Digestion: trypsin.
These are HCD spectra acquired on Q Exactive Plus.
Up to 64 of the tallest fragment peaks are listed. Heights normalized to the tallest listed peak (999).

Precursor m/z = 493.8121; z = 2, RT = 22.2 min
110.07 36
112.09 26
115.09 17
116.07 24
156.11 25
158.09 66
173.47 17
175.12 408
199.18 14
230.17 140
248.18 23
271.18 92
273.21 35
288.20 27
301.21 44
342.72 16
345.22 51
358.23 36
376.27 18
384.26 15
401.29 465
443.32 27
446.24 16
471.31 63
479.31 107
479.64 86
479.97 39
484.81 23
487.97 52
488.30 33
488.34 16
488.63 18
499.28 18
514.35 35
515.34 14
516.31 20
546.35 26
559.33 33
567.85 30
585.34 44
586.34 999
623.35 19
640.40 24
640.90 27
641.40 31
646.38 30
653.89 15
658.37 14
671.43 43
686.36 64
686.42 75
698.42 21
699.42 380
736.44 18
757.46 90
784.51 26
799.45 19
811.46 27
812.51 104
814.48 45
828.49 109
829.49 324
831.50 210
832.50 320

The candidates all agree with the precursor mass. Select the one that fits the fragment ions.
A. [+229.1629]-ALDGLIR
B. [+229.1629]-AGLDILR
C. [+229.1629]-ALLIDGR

Candidate B, [+229.1629]-AGLDILR.

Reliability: 99%
Labelled peaks: immonium R-NH3 = 112.09, y1-NH3 = 158.09, y1 = 175.12, intact tag = 230.17, y2-NH3 = 271.18, a1 = 273.21, y2 = 288.20, b1 = 301.21, b2 = 358.23, y3-NH3 = 384.26, y3 = 401.29, a3 = 443.32, b3 = 471.31, p-H2O²⁺ = 484.81, y4-NH3 = 499.28, y4 = 516.31, b4 = 586.34, a5 = 671.43, y6 = 686.42, b5 = 699.42, a6 = 784.51, b6 = 812.51